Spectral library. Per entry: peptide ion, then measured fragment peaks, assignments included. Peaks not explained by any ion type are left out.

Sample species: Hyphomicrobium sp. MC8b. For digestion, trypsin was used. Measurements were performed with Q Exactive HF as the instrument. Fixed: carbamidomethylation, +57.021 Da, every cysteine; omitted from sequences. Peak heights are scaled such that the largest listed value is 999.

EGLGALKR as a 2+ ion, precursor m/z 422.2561
84.0449 76 immonium E-H2O
84.0812 78 immonium K-NH3
86.0970 999 immonium L/I
102.0554 84 a1
112.0873 21 immonium R-NH3
159.0767 21 a2
169.0606 128 b2-H2O
175.1189 370 y1
187.0714 139 b2
272.6816 137 y5++
282.1446 97 b3-H2O
286.1871 68 y2-NH3
303.2143 114 y2
339.1674 86 b4-H2O
399.2727 20 y3-NH3
413.2509 57 precursor-H2O++
416.2975 182 y3
487.3353 132 y4
527.3318 44 y5-NH3
544.3569 526 y5
714.4642 20 y7
Match confidence: 0.99

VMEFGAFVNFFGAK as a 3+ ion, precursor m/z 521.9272
120.0808 999 immonium F
129.1023 107 y1-H2O
130.0863 63 y1-NH3
147.1125 130 y1
203.1208 136 a2
205.0970 124 internal-FG
214.1194 54 internal-VN
218.1496 75 y2
219.1489 75 internal-FV-CO
231.1139 120 b2
233.0939 35 internal-ME-CO
234.1229 135 internal-NF-CO
247.1431 29 internal-FV
261.0901 75 internal-ME
262.1186 84 internal-NF
275.1711 226 y3
276.1344 144 internal-FGA
316.1303 46 internal-EFG-H2O
334.1389 30 internal-EFG
352.1652 50 internal-FFG
360.1563 47 b3
361.1850 30 internal-FVN
405.1750 38 internal-EFGA
409.1854 42 internal-NFF
422.2389 196 y4
569.3093 97 y5
666.3227 85 y6-NH3
683.3524 186 y6
782.4131 69 y7
Match confidence: 0.99

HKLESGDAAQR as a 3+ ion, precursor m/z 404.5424
84.0448 219 immonium E-H2O
84.0814 252 immonium K-NH3
86.0970 280 immonium L/I
101.0715 109 immonium Q
102.0556 139 immonium E
110.0716 999 immonium H
112.0873 47 immonium R-NH3
117.0666 35 internal-SG-CO
127.0505 86 internal-SG-H2O
145.0609 112 internal-SG
158.0925 94 y1-NH3
159.0766 154 internal-DA-CO
175.1189 449 y1
187.0710 82 internal-DA
200.1029 79 internal-AQ
248.1515 123 b2-H2O
260.0880 36 internal-SGD
266.1602 205 b2
286.1504 237 y2-NH3
303.1783 288 y2
361.2351 113 b3-H2O
374.2139 551 y3
379.2469 38 b3
445.2516 660 y4
560.2784 182 y5
617.3004 154 y6
704.3267 51 y7
Match confidence: 0.99

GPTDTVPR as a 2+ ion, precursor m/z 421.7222
70.0658 999 immonium P
72.0812 272 immonium V
88.0394 45 immonium D
112.0869 68 immonium R-NH3
127.0869 555 a2
155.0813 292 b2
175.1191 225 y1
199.1077 49 internal-PT
217.0840 45 internal-TD
255.1449 190 y2-NH3
272.1718 182 y2
371.2409 73 y3
472.2883 369 y4
587.3115 88 y5
688.3640 191 y6
Match confidence: 0.99